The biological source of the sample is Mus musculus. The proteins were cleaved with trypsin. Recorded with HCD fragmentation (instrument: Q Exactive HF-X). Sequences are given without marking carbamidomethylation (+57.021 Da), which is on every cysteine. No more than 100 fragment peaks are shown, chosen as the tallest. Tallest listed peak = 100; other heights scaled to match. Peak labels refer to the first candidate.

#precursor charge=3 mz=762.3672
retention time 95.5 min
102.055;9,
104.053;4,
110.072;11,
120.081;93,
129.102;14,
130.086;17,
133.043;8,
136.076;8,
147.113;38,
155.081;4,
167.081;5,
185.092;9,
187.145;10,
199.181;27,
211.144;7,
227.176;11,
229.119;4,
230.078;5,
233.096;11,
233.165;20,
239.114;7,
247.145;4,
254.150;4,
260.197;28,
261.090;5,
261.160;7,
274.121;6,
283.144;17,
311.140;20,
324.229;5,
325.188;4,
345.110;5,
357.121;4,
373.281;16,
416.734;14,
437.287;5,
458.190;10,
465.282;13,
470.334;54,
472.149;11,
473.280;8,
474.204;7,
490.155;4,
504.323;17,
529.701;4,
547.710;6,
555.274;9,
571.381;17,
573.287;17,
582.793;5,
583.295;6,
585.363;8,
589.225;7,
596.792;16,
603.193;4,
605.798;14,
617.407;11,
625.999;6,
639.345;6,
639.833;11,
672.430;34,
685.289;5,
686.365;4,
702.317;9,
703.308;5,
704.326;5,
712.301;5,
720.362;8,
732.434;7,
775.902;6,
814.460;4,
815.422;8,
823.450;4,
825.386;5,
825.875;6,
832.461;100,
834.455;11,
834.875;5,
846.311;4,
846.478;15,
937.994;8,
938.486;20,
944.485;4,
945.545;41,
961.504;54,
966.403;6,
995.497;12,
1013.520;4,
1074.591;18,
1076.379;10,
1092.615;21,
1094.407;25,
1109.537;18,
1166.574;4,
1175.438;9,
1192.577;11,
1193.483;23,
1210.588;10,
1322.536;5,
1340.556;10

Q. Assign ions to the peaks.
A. 147.113 y1, 260.197 y2, 373.281 y3, 187.145 y3 2+, 470.334 y4, 571.381 y5, 672.430 y6, 832.461 y7, 416.734 y7 2+, 945.545 y8, 473.280 y8 2+, 1092.615 y9, 261.090 b2, 1094.407 b9, 547.710 b9 2+, 1193.483 b10, 1340.556 b11, 129.102 y1-H2O, 130.086 y1-NH3, 357.121 b3-H2O, 472.149 b4-H2O, 603.193 b5-H2O, 846.311 b7-H2O, 1322.536 b11-H2O, 102.055 a1, 233.096 a2, 199.181 LL-CO internal, 211.144 PL internal, 227.176 LL internal, 229.119 EV internal, 230.078 ND internal, 233.165 FI-CO internal, 247.145 VF internal, 261.160 FI internal, 274.121 IC internal, 324.229 PLL internal, 104.053 immonium M, 120.081 immonium F, 133.043 immonium C(cam)

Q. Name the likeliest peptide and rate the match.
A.
* EMNDMKDTEVFICTTPLLK, 99%

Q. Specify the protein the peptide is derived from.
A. 5'(3')-deoxyribonucleotidase, cytosolic type (Nt5c, Q9JM14), residues 88 to 106.